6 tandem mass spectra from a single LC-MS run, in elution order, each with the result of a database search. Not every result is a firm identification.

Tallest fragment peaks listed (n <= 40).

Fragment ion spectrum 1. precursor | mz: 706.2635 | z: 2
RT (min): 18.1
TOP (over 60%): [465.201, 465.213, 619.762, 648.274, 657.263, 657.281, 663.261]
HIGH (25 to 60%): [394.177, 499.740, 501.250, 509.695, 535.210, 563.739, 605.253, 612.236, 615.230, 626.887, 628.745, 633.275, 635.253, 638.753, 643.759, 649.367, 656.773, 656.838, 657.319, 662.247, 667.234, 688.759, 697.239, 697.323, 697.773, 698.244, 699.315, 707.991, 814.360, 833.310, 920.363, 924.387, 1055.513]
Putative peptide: STDS[+79.9663]QNSFASC[+57.0215]K (weak); or S[+79.9663]TDSQNSFASC[+57.0215]K (very weak); or ST[+79.9663]DSQNSFASC[+57.0215]K (very weak)
These differ only in where the modification sits.
Source protein: 5-hydroxytryptamine receptor 1E (HTR1E, P28566)
Peak annotations, taking the likeliest candidate:
| m/z | ion |
|---|---|
| 465.21 | y4 |
| 657.28 | precursor-H3PO4 2+ |
| 394.18 | y3 |
| 924.39 | y8-NH3 |
| 920.36 | b9-H3PO4 |
| 615.23 | b6-H3PO4 |
| 699.32 | y6 |

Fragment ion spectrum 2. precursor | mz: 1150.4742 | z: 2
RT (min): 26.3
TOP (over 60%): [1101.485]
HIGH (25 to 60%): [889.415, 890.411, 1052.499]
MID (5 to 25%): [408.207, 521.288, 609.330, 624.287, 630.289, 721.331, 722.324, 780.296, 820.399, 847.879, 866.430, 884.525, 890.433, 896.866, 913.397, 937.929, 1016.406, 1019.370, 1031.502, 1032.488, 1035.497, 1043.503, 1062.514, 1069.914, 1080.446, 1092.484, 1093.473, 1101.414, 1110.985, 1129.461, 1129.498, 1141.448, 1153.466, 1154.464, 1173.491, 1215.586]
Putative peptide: YNTEGRVS[+79.9663]PS[+79.9663]PSQESLSSSK (weak); or YNTEGRVS[+79.9663]PSPSQES[+79.9663]LSSSK (very weak); or YNTEGRVS[+79.9663]PSPS[+79.9663]QESLSSSK (very weak)
These differ only in where the modification sits.
Peak annotations, taking the likeliest candidate:
| m/z | ion |
|---|---|
| 1101.49 | precursor-H3PO4 2+ |
| 890.41 | b8-H3PO4 isotope |
| 889.42 | b8-H3PO4 |
| 1031.50 | y10-H2O |
| 521.29 | y5 |
| 1215.59 | y12-H3PO4 |
| 820.40 | b7 |
| 408.21 | y4 |
| 721.33 | b6 |
| 1154.46 | b10-H3PO4 isotope |
| 1153.47 | b10-H3PO4 |
| 1032.49 | y10-NH3 |
| 847.88 | y16-H3PO4 2+ |
| 896.87 | y16 2+ |

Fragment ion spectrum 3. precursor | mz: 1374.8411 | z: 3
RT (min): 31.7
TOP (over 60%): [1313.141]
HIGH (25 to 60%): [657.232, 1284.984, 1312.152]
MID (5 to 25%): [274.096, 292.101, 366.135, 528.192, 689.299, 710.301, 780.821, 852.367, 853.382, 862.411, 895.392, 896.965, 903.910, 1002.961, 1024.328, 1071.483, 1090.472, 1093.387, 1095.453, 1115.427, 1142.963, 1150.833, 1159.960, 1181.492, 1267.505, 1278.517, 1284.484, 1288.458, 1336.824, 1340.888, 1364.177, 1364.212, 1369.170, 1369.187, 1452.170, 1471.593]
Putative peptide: TSPGTSSAYTSDS[+79.9663]PGSYHNEEDEEEDGGEEGMDEQYR (very weak); or TSPGTSSAYTSDSPGS[+79.9663]YHNEEDEEEDGGEEGMDEQYR (very weak); or TSPGTSSAYTS[+79.9663]DSPGSYHNEEDEEEDGGEEGMDEQYR (very weak); or TSPGTSSAYTSDSPGSY[+79.9663]HNEEDEEEDGGEEGMDEQYR (very weak)
These differ only in where the modification sits.
Peak annotations, taking the likeliest candidate:
| m/z | ion |
|---|---|
| 1312.15 | y35 3+ |
| 689.30 | b8 |
| 852.37 | b9 |
| 710.30 | y5 |
| 1369.17 | precursor-NH3 3+ |

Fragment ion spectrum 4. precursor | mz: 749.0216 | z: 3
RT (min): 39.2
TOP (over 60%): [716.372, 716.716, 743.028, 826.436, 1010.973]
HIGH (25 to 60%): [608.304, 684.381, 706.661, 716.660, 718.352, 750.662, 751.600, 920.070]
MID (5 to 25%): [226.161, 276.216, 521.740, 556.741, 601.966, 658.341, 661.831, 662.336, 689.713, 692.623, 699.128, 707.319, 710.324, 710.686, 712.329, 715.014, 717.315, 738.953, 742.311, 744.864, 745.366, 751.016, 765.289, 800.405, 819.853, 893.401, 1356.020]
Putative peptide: KPGPPLS[+79.9663]PEIRS[+79.9663]PAGSPELR (weak)
Peak annotations:
| m/z | ion |
|---|---|
| 716.37 | precursor-H3PO4 3+ |
| 743.03 | precursor-H2O 3+ |
| 826.44 | y8 |
| 745.37 | y13 2+ isotope |
| 710.32 | b12 2+ |
| 744.86 | y13 2+ |
| 819.85 | y14-NH3 2+ |
| 658.34 | y6 |

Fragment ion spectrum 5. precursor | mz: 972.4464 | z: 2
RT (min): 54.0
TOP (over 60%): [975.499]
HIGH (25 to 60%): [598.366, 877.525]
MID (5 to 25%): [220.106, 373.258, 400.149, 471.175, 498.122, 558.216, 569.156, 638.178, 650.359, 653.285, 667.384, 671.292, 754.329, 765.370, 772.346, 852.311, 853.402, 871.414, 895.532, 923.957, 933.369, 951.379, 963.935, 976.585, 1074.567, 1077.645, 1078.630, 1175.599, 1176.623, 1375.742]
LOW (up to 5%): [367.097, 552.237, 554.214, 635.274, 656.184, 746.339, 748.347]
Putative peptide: S[+79.9663]DSQASLTVPLS[+79.9663]PQVVR (strong); or SDS[+79.9663]QASLTVPLS[+79.9663]PQVVR (very weak)
These differ only in where the modification sits.
Precursor mass error: -1.0 ppm; Matched intensity: 78%; Source protein: Guanine nucleotide exchange protein SMCR8 (SMCR8, Q8TEV9); Order taken from the database: S1-Q4, P10-L11, P13-Q14, V15-R17
Peak annotations, taking the likeliest candidate:
| m/z | ion |
|---|---|
| 975.50 | y8 |
| 877.53 | y8-H3PO4 |
| 598.37 | y5 |
| 1074.57 | y9 |
| 671.29 | b7-H3PO4 |
| 569.16 | b5 |
| 772.35 | b8-H3PO4 |
| 558.22 | b6-H3PO4 |
| 1077.65 | y10-H3PO4 |
| 871.41 | b9-H3PO4 |
| 951.38 | b9-H2O |
| 498.12 | b4 |
| 976.59 | y9-H3PO4 |
| 400.15 | b4-H3PO4 |
| 852.31 | b8-H2O |
| 471.18 | b5-H3PO4 |
| 667.38 | y6-H3PO4 |
| 1375.74 | y12 |
| 1175.60 | y10 |
| 638.18 | b6-H2O |
| 963.94 | precursor-NH3 2+ |
| 765.37 | y6 |
| 373.26 | y3 |
| 656.18 | b6 |
| 748.35 | y6-NH3 |

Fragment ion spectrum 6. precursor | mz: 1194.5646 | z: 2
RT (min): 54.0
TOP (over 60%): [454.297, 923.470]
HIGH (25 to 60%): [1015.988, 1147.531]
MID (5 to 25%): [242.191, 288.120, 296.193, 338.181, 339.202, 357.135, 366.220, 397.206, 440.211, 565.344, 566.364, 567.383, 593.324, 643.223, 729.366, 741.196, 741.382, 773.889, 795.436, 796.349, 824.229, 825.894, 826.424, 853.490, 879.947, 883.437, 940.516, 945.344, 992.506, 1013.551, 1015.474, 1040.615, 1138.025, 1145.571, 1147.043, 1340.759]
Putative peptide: SEAAPASLEGGSLKS[+79.9663]PPPFFYR (strong)
Precursor mass error: -2.2 ppm; Matched intensity: 29%; Source protein: Protein phosphatase Slingshot homolog 1 (SSH1, Q8WYL5); Order taken from the database: S1-A3, P5-S15, P18-F20, Y21-R22
Peak annotations:
| m/z | ion |
|---|---|
| 923.47 | y7 |
| 1145.57 | precursor-H3PO4 2+ |
| 826.42 | y6 |
| 1015.47 | y18 2+ |
| 288.12 | b3 |
| 729.37 | y5 |
| 992.51 | y8-H3PO4 |
| 338.18 | y2 |

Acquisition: The sample is from Homo sapiens. enzyme=trypsin. Data were collected on autoflex.